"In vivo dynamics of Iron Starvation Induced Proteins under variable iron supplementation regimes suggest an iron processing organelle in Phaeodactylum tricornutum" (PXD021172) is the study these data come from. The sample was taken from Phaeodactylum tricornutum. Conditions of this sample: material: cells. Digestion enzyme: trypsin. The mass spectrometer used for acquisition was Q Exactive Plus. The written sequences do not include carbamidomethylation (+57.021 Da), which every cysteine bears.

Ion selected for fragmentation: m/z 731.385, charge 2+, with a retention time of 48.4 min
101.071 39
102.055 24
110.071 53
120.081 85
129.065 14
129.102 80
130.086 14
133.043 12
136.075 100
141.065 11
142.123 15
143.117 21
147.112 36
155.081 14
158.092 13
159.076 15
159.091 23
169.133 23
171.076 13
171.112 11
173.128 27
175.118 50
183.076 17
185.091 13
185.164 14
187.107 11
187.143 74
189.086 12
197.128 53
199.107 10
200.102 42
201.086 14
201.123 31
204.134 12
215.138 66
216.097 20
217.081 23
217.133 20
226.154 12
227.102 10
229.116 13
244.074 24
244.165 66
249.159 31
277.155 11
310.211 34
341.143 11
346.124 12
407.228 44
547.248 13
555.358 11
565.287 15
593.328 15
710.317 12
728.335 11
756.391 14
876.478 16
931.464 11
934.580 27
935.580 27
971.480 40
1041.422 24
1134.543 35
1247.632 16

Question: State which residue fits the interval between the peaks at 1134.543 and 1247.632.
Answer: The distance between the peaks is 113.089, which fits the residue mass of leucine or isoleucine (L/I), 113.084.

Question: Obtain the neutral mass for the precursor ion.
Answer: With 1.00728 as the proton mass, (m/z − 1.00728) × 2 = 1460.755 Da.

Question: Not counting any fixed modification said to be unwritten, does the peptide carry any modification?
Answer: No, nothing to report.

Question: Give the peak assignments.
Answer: 147.112 (y1 +K), 244.165 (y2 +P), 407.228 (y3 +Y), 593.328 (y5 +SV), 756.391 (y6 +Y), 971.480 (y8 +SQ), 1134.543 (y9 +Y), 1247.632 (y10 +I), 215.138 (b2 +LT), 129.102 (y1-H2O), 130.086 (y1-NH3), 226.154 (y2-H2O), 197.128 (b2-H2O), 310.211 (b3-H2O), 187.143 (a2), 101.071 (immonium Q), 136.075 (immonium Y)

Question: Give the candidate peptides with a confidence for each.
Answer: LTIYSQYSVYPK
Certainty: 0.99